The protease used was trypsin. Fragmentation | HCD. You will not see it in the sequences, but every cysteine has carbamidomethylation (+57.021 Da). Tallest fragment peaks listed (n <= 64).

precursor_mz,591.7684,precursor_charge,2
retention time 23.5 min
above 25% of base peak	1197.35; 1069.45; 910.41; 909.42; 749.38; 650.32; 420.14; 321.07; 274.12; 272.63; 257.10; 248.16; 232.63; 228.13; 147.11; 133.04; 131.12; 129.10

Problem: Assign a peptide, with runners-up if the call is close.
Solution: ICCVCLETK
Assignment confidence: very high, 99%

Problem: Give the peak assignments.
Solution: 147.11 = y1; 248.16 = y2; 650.32 = y5; 909.42 = y7; 1069.45 = y8; 274.12 = b2; 129.10 = y1-18; 321.07 = int(CC); 420.14 = int(CCV); 133.04 = imm C(cam)

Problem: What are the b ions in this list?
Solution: b2.

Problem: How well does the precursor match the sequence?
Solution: The m/z calculates to 591.7694, so the error is -1.7 ppm.

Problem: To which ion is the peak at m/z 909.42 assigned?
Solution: mz=909.42; ion=y7; description=the last 7 residues (CVCLETK), charge 1+

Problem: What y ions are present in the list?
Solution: y1, y2, y5, y7 and y8.